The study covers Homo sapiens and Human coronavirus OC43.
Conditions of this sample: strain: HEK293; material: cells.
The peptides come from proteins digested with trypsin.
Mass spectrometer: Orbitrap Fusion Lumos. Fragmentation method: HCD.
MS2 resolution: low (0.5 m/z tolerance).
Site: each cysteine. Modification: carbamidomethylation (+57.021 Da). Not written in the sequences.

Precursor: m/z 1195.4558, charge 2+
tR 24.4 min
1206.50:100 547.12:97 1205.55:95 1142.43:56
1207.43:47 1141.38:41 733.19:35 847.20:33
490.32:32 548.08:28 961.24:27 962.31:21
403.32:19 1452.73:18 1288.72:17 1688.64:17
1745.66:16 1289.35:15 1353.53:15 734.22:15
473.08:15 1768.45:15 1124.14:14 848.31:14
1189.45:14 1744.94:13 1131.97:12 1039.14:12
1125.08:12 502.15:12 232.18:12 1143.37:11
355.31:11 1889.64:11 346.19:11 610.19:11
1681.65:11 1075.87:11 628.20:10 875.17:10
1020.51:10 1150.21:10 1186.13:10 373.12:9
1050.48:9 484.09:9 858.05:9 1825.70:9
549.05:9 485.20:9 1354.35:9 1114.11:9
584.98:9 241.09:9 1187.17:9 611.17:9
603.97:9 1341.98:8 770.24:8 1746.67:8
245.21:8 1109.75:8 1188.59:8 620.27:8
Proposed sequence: EDQEGSGGDYM[Oxidation]PM[Oxidation]NNWGSGNGR, 99%
Mods: oxidation on M11 and oxidation on M13 | Elemental formula: C94H136N30O40S2 | Intensity explained: 43%
Ion assignments:
  232.18 y2+
  346.19 y3+
  373.12 b3+
  403.32 y4+
  473.08 y5-NH3+
  484.09 b4-H2O+
  490.32 y5+
  502.15 b4+
  547.12 y6+
  548.08 y6+ isotope
  628.20 b6-H2O+
  733.19 y7+
  734.22 y7+ isotope
  847.20 y8+
  848.31 y8+ isotope
  858.05 b9-NH3+
  875.17 b9+
  961.24 y9+
  962.31 y9+ isotope
  1205.55 y11+